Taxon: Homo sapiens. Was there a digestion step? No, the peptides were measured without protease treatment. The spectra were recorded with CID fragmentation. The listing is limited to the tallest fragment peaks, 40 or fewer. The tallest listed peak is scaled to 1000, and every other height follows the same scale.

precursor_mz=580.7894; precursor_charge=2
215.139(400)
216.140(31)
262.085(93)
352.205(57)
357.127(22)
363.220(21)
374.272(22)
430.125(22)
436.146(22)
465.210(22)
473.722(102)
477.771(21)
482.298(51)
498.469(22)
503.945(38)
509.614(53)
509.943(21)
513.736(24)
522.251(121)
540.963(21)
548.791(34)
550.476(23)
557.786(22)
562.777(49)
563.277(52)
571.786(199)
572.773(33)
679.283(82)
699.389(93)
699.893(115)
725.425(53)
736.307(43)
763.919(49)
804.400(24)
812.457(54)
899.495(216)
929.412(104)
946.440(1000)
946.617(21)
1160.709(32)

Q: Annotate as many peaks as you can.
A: {"y_2 +PV": 215.139, "y_5 +GPL": 482.298, "y_7 +SR": 725.425, "y_7 2+": 363.220, "y_8 +S": 812.457, "y_9 +S": 899.495, "b_2 +NM(ox)": 262.085, "b_4 +SS": 436.146, "b_6 +SR": 679.283, "b_7 +G": 736.307, "b_9 +PL": 946.440, "b_9 2+": 473.722, "b_10 2+ +P": 522.251, "b_9-NH3": 929.412, "b_9-NH3 2+": 465.210, "b_10-NH3 2+": 513.736, "precursor-CH4SO 2+": 548.791, "precursor-H2O 2+": 571.786, "y_2 iso1": 216.140}

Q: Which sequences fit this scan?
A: {"NM(ox)SSSRGPLPV": 0.99}

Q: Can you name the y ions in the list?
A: y2, y5, y7, y8 and y9.

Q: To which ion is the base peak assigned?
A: Ion: b_9. m/z: 946.440. Corresponds to the first 9 residues (NMSSSRGPL), charge 1+.

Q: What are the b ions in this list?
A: b2, b4, b6, b7, b9 and b10.